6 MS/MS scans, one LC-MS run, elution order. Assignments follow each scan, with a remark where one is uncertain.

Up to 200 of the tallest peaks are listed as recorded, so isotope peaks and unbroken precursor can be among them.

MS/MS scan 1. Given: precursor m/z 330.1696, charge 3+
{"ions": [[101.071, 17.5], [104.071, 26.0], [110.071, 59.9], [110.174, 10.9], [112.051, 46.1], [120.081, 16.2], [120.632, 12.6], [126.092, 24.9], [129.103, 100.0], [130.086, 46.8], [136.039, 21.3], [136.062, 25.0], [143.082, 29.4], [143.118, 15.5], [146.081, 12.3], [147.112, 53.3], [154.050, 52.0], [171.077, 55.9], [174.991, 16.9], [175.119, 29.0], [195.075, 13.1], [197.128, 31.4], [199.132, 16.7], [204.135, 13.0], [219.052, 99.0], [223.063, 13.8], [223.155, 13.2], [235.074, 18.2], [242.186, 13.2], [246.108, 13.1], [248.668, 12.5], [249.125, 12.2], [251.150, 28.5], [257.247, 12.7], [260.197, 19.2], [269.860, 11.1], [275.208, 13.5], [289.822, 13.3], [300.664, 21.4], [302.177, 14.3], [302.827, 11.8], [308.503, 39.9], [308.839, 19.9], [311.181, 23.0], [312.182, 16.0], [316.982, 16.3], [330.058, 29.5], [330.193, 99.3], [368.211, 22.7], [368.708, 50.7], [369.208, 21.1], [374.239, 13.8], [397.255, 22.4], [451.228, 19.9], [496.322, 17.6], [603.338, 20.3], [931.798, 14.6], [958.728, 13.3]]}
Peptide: SM(ox)QEVHIK selected as M+1
Certainty: 99%
Also possible: nothing close
Formula: C41H70N12O14S
Share of listed intensity explained: 39%
Species: Homo sapiens
Residues whose order the peaks leave open: S1-M2, Q3-E4
What each peak is: 101.071 = Q immonium; 110.071 = H immonium; 129.103 = y1-H2O; 130.086 = y1-NH3; 147.112 = y1; 171.077 = b2-CH4SO; 199.132 = y3 2+; 235.074 = b2; 242.186 = y2-H2O; 248.668 = y4 2+; 260.197 = y2; 308.503 = prec-CH4SO 3+; 308.839 = prec-CH4SO 3+ isotope; 368.211 = y6-H2O 2+; 368.708 = y6-NH3 2+; 369.208 = y6-NH3 2+ isotope; 397.255 = y3; 496.322 = y4

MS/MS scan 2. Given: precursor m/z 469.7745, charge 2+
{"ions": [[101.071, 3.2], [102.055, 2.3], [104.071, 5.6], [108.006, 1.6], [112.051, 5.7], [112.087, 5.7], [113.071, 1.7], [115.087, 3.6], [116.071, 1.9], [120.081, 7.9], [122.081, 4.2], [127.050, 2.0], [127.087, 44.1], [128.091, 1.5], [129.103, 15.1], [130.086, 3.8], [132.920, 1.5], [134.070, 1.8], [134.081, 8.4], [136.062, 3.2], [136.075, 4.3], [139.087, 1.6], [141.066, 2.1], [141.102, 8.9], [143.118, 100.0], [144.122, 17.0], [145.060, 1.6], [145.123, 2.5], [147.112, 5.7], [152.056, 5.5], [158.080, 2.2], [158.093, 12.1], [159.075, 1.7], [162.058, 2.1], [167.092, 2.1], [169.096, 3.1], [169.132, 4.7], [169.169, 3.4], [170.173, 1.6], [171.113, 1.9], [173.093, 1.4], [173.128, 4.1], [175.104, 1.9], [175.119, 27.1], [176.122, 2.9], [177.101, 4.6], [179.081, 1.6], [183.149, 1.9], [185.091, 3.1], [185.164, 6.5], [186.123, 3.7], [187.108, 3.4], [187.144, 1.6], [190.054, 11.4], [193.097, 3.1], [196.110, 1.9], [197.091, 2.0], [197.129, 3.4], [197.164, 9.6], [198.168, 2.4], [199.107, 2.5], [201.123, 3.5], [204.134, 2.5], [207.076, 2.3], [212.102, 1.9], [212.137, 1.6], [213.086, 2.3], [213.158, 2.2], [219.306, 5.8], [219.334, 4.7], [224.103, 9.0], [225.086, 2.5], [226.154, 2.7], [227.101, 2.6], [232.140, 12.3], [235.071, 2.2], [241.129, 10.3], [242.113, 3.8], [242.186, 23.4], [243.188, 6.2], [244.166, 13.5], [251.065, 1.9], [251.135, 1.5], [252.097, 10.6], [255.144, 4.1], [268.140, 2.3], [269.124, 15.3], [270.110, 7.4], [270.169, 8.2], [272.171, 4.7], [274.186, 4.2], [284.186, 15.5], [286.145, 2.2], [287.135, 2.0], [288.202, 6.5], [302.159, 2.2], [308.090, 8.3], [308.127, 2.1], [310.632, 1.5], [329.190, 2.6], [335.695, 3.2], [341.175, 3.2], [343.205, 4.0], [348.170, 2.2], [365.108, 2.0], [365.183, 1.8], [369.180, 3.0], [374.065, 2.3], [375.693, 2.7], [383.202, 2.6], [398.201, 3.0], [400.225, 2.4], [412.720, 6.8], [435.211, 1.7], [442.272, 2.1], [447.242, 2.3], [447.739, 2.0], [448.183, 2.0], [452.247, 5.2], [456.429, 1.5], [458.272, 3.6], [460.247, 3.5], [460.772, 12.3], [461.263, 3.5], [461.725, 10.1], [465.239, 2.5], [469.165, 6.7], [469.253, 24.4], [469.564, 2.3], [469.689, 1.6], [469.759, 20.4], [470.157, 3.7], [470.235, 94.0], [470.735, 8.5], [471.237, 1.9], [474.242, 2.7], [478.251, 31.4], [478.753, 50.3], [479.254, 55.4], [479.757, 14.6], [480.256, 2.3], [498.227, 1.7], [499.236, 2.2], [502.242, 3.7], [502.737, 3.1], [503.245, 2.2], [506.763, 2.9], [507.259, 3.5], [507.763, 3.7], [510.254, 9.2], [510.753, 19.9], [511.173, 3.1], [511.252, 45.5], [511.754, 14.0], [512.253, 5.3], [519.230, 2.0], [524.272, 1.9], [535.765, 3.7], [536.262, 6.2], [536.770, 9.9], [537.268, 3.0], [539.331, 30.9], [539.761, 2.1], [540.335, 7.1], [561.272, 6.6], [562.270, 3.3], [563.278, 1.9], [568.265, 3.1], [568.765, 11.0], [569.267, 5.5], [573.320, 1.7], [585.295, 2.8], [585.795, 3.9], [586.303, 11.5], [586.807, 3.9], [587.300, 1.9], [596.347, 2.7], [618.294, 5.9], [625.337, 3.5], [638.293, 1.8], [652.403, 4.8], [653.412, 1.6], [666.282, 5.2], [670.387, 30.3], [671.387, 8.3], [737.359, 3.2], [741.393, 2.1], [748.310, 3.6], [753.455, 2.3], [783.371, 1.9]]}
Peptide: (cam)-QTLPVAPR
Certainty: 35%
Also possible: nothing close
What each peak is: 101.071 = Q immonium; 112.087 = R-NH3 immonium; 158.093 = a1; 175.119 = y1; 176.122 = y1 isotope; 255.144 = y2-NH3; 269.124 = b2-H2O; 270.110 = b2-NH3; 270.169 = y5 2+; 272.171 = y2; 287.135 = b2; 343.205 = y3; 400.225 = b3; 442.272 = y4; 460.772 = prec-H2O 2+; 461.263 = prec-NH3 2+; 479.254 = b4-H2O; 480.256 = b4-H2O isotope; 539.331 = y5; 540.335 = y5 isotope; 596.347 = b5; 652.403 = y6; 653.412 = y6 isotope; 753.455 = y7

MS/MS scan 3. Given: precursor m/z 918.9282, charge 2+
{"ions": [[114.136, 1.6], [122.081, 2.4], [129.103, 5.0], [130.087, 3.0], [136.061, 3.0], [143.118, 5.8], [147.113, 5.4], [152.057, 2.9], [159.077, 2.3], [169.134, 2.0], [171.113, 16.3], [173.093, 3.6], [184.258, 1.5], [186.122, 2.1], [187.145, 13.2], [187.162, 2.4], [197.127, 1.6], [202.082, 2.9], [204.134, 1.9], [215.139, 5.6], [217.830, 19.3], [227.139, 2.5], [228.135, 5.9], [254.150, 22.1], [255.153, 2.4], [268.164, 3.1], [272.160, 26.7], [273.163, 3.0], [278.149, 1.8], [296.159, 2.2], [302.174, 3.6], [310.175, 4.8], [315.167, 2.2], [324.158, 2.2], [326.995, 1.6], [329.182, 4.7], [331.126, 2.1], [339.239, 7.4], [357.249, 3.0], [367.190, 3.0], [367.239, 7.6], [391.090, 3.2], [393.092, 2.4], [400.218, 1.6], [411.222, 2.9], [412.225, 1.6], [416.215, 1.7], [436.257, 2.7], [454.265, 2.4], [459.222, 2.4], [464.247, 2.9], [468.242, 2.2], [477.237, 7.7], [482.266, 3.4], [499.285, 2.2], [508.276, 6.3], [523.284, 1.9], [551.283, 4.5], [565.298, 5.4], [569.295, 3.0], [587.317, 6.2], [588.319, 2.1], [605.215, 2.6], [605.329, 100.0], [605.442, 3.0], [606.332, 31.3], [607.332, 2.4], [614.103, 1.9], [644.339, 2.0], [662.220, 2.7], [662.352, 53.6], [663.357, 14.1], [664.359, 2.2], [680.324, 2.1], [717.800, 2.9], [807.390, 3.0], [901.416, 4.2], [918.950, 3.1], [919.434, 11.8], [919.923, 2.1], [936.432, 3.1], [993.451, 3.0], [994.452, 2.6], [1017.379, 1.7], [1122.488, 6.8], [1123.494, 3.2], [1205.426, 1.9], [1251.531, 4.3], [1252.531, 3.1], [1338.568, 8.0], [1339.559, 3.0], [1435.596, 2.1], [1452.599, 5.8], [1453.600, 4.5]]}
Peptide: VATLNSEE(cam)ESDPPTYK
Certainty: 50%
Also possible: VATLNSEEE(cam)SDPPTYK (20%)
What each peak is for the leading candidate: 129.103 = y1-H2O; 130.087 = y1-NH3; 143.118 = a2; 147.113 = y1; 171.113 = b2; 173.093 = int(AT); 187.145 = int(TL-CO); 197.127 = int(TL-H2O); 202.082 = int(NS); 215.139 = int(TL); 228.135 = int(LN); 254.150 = b3-H2O; 255.153 = b3-H2O isotope; 272.160 = b3; 273.163 = b3 isotope; 278.149 = int(PPT-H2O); 296.159 = int(PPT); 310.175 = y2; 315.167 = int(LNS); 329.182 = int(TLN); 331.126 = int(NSE); 367.239 = b4-H2O; 400.218 = int(ATLN); 411.222 = y3; 412.225 = y3 isotope; 416.215 = int(TLNS); 459.222 = int(PPTY); 482.266 = b5-NH3; 499.285 = b5; 508.276 = y4; 569.295 = b6-NH3; 587.317 = y5-H2O; 588.319 = y5-H2O isotope; 605.329 = y5; 606.332 = y5 isotope; 607.332 = y5 2nd isotope; 717.800 = y12-H2O 2+; 807.390 = y7; 901.416 = b8; 936.432 = y8; 1122.488 = y9; 1123.494 = y9 isotope; 1251.531 = y10; 1252.531 = y10 isotope; 1338.568 = y11; 1435.596 = y12-NH3; 1452.599 = y12; 1453.600 = y12 isotope

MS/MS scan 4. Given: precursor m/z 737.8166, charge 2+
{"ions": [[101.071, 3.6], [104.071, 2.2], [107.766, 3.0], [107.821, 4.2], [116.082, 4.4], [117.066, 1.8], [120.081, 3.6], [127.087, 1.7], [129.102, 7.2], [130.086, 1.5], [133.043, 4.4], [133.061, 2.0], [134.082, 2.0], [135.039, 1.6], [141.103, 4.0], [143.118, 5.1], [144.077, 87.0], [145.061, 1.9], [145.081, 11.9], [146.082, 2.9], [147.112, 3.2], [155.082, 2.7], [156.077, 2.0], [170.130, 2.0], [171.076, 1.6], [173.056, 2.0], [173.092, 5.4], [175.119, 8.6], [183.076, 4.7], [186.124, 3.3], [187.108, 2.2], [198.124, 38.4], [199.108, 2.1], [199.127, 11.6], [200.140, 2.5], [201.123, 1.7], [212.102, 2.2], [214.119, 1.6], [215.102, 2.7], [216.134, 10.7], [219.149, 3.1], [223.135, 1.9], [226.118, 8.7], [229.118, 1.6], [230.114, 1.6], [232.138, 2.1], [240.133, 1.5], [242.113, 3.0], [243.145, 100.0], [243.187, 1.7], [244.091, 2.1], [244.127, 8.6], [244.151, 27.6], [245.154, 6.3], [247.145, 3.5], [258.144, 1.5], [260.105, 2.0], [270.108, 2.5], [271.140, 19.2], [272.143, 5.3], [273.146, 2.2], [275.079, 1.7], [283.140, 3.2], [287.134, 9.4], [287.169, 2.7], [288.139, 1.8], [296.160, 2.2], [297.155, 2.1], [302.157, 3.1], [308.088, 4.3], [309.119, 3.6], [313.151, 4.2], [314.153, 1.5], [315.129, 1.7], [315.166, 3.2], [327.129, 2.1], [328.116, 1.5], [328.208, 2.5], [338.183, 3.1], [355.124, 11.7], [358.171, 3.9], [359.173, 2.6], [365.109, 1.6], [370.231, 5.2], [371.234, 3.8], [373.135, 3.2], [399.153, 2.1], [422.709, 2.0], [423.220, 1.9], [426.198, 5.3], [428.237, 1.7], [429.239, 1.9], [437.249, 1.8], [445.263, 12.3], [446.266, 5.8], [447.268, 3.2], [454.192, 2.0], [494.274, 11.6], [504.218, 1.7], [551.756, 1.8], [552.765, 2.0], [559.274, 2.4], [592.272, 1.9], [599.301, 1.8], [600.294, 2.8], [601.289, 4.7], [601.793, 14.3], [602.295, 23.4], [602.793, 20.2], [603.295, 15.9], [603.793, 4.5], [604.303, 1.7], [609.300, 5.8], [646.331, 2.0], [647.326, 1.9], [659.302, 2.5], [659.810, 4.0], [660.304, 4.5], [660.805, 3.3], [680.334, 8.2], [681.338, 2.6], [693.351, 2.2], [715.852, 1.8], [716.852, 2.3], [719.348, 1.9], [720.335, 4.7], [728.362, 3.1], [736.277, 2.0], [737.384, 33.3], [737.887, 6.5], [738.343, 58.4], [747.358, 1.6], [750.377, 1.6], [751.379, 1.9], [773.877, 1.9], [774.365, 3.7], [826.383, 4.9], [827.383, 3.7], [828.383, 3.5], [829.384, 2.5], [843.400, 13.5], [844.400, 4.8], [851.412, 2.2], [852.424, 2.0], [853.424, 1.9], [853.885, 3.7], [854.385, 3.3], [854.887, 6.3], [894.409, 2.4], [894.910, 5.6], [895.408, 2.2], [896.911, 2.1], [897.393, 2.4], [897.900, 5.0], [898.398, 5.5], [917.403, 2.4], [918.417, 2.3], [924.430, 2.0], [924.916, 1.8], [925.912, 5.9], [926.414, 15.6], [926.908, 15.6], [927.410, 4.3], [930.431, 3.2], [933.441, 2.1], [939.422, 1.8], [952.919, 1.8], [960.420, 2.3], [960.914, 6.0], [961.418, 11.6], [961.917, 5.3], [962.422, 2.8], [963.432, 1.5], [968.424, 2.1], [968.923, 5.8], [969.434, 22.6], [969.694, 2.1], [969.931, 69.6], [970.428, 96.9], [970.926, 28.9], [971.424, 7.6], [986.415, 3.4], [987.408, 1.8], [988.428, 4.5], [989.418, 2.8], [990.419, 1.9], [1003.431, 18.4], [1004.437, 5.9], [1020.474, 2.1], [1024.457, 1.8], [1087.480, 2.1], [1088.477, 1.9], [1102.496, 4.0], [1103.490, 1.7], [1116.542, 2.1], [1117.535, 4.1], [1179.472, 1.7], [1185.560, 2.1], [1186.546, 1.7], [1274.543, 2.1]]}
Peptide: none found

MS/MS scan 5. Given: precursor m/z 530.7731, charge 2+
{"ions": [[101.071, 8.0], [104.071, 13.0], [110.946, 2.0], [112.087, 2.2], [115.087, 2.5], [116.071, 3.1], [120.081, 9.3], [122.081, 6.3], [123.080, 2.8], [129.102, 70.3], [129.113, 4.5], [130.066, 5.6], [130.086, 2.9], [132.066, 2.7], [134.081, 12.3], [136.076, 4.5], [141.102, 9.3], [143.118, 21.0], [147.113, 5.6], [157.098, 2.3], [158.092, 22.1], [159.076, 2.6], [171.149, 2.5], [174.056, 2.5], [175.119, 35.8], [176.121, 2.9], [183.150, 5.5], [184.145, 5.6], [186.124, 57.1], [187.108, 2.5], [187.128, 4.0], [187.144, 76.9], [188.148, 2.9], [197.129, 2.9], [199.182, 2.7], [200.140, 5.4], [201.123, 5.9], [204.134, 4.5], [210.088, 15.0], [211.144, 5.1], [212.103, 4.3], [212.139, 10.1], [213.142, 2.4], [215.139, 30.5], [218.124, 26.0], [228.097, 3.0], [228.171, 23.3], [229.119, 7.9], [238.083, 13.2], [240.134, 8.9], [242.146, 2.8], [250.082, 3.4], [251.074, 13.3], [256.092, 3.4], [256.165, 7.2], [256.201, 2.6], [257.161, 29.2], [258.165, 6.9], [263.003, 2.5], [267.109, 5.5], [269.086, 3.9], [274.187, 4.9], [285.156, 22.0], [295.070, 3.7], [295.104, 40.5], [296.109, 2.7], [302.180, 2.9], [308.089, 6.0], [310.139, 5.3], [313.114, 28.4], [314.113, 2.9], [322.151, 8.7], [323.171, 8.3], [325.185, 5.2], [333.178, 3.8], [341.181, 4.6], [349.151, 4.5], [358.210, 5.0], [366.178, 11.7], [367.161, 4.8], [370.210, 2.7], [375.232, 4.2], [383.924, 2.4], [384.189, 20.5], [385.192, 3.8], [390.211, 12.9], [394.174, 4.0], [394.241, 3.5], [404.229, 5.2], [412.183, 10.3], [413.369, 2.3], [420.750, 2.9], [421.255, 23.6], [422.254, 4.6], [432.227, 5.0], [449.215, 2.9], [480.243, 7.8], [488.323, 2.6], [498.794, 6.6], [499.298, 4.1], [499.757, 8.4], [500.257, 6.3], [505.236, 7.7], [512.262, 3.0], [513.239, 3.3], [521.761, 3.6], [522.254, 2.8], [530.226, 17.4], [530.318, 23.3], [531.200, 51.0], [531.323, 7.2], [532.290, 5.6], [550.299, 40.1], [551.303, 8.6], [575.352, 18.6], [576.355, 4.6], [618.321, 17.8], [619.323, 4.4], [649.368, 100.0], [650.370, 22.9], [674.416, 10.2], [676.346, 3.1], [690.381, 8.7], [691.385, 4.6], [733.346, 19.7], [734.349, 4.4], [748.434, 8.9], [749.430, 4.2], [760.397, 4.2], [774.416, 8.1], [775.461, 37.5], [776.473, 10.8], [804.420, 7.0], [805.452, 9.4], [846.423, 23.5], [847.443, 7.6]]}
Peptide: D(-h2o)GTGVVEFVR
Certainty: 55%
Also possible: DGT(-h2o)GVVEFVR (35%)
Species: Homo sapiens
What each peak is for the leading candidate: 112.087 = R-NH3 immonium; 120.081 = F immonium; 129.113 = R immonium; 158.092 = y1-NH3; 175.119 = y1; 176.121 = y1 isotope; 228.097 = a3; 238.083 = b3-H2O; 256.092 = b3; 256.165 = int(GVV); 257.161 = y2-NH3; 258.165 = y2-NH3 isotope; 274.187 = y2; 295.104 = b4-H2O; 296.109 = b4-H2O isotope; 313.114 = b4; 325.185 = y5 2+; 384.189 = a5; 385.192 = a5 isotope; 394.174 = b5-H2O; 404.229 = y3-NH3; 412.183 = b5; 421.255 = y3; 522.254 = prec-NH3 2+; 532.290 = y4-H2O; 550.299 = y4; 551.303 = y4 isotope; 649.368 = y5; 650.370 = y5 isotope; 748.434 = y6; 805.452 = y7

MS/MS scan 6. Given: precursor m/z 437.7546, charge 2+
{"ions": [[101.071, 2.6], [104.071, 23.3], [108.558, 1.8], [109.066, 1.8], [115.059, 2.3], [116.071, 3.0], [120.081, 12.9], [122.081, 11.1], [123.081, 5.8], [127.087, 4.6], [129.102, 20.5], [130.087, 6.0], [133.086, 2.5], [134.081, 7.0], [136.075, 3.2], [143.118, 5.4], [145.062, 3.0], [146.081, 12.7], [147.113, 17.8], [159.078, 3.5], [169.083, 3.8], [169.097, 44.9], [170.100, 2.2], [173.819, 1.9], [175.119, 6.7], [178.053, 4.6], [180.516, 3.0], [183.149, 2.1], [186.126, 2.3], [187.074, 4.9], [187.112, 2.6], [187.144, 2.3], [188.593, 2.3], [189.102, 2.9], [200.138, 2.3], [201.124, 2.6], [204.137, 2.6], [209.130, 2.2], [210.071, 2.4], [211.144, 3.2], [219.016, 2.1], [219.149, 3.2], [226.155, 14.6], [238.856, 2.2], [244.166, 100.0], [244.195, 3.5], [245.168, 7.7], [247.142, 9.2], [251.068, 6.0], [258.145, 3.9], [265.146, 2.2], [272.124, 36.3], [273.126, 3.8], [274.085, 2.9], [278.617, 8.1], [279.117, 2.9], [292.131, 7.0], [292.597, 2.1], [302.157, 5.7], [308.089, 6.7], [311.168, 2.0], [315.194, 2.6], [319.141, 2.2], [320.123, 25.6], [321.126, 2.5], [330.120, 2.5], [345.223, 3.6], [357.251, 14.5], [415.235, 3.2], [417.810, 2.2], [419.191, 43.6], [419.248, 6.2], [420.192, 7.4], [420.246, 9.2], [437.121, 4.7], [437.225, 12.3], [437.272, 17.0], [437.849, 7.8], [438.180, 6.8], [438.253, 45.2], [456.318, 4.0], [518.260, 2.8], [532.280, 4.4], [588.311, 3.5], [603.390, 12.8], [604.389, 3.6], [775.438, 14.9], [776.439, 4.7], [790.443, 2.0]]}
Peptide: VD(cam)FVIPK
Certainty: 65%
Also possible: (cam)-VDFVIPK (25%)
Species: Homo sapiens
What each peak is for the leading candidate: 120.081 = F immonium; 129.102 = y1-H2O; 130.087 = y1-NH3; 147.113 = y1; 183.149 = int(IP-CO); 211.144 = int(IP); 219.149 = int(FV-CO); 226.155 = y2-H2O; 244.166 = y2; 245.168 = y2 isotope; 247.142 = int(FV); 272.124 = b2; 273.126 = b2 isotope; 292.131 = int(D(cam)F-CO); 320.123 = int(D(cam)F); 321.126 = int(D(cam)F) isotope; 357.251 = y3; 419.191 = b3; 420.192 = b3 isotope; 456.318 = y4; 518.260 = b4; 532.280 = int(D(cam)FVI); 603.390 = y5; 604.389 = y5 isotope; 775.438 = y6; 776.439 = y6 isotope

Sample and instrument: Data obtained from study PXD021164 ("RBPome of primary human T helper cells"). The biological material was derived from Homo sapiens. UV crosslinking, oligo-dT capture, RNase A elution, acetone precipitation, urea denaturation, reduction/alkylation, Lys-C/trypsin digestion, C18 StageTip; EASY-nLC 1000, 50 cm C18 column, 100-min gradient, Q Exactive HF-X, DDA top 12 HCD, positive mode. Digested with trypsin. Which fragmentation method? HCD.